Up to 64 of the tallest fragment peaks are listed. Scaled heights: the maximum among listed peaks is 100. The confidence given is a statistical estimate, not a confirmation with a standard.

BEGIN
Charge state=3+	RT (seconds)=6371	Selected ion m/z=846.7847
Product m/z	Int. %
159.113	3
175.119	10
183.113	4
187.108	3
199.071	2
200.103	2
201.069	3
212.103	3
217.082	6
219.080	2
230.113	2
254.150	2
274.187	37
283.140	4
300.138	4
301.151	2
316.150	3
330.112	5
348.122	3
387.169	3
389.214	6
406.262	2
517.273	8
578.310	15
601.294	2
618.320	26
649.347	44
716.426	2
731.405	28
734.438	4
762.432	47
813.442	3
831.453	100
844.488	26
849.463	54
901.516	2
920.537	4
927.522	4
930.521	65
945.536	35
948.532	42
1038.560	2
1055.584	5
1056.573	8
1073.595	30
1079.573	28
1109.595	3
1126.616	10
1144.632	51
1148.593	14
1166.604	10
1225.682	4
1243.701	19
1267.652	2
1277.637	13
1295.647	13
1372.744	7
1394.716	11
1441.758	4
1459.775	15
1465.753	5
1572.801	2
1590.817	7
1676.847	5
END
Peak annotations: SV-28 internal 159.11 | y1 175.12 | SV internal 187.11 | SE-18 internal 199.07 | AQ internal 200.10 | MS-18 internal 201.07 | QT-18 internal 212.10 | SE internal 217.08 | MS internal 219.08 | QT internal 230.11 | y2 274.19 | y5-17(2+) 301.15 | SEV internal 316.15 | MSE-18 internal 330.11 | MSE internal 348.12 | y3 389.21 | b1 406.26 | y4 517.27 | b3 578.31 | y5-17 601.29 | y5 618.32 | b4 649.35 | y6 731.41 | a5 734.44 | b5 762.43 | b6-18 831.45 | y7 844.49 | b6 849.46 | a7 920.54 | y8-18 927.52 | b7-18 930.52 | y8 945.54 | b7 948.53 | y9-18 1055.58 | y9-17 1056.57 | y9 1073.60 | b8 1079.57 | y10-18 1126.62 | y10 1144.63 | b9-18 1148.59 | b9 1166.60 | y11-18 1225.68 | y11 1243.70 | a10 1267.65 | b10-18 1277.64 | b10 1295.65 | y12 1372.74 | b11 1394.72 | y13-18 1441.76 | y13 1459.78 | b12 1465.75 | y14-18 1572.80 | y14 1590.82 | b14-18 1676.85
Peptide: [TMTpro]-TGDAISVMSEVAQTLLTQDVR
Conf.: 0.99
Molecular formula: C101[13C]7H185N27[15N]2O38S | Precursor mass error: -0.3 ppm | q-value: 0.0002 | Protein match: 1-acyl-sn-glycerol-3-phosphate acyltransferase (Agpat1, F7EQT9) | Residues: 233-253 | Taxon: Rattus norvegicus | Neutral mass: 2537.332 Da

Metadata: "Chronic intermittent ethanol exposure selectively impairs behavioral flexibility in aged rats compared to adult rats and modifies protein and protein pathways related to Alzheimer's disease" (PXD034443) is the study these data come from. The analysed material came from Rattus norvegicus. The sample: material: hippocampus; time: aged (70 weeks old at start); tmt mix: ethanol gavage and water gavage rats; fraction: 12. Protease for the digest: trypsin. Which instrument? Q Exactive HF.